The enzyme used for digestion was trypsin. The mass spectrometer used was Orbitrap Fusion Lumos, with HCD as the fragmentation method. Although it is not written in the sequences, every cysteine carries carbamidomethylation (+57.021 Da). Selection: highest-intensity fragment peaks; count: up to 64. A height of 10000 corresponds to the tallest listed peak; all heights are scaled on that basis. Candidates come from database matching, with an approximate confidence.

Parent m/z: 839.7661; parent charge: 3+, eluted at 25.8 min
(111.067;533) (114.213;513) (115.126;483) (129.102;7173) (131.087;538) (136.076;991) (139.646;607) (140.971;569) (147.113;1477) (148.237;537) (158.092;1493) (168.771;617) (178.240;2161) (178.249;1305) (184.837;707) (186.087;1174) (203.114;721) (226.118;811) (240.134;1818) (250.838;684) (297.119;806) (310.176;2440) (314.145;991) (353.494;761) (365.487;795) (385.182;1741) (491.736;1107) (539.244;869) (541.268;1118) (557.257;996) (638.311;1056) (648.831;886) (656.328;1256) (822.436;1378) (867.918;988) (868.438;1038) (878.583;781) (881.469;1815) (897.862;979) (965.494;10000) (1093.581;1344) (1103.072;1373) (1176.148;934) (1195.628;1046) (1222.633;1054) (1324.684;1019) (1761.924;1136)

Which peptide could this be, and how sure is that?
NAQAQDKPEVITEKPAGTETVYK - very strong

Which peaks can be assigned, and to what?
y1-H2O (129.102) | immonium Y (136.076) | y1 (147.113) | a2 (158.092) | b2 (186.087) | int. PAG (226.118) | b3-NH3 (297.119) | y2 (310.176) | b3 (314.145) | b4 (385.182) | b9 2+ (491.736) | b10 2+ (541.268) | int. PAGTET (557.257) | y8 (868.438) | y16 2+ (881.469) | y9 (965.494) | y10 (1093.581) | y11 (1222.633) | y16 (1761.924)

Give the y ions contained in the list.
y1, y2, y8, y9, y10, y11 and y16.

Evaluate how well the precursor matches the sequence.
The calculated m/z equals 839.7659; accordingly, the error equals +0.2 ppm.

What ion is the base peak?
m/z 965.494 = y9; the last 9 residues (PAGTETVYK), charge 1+.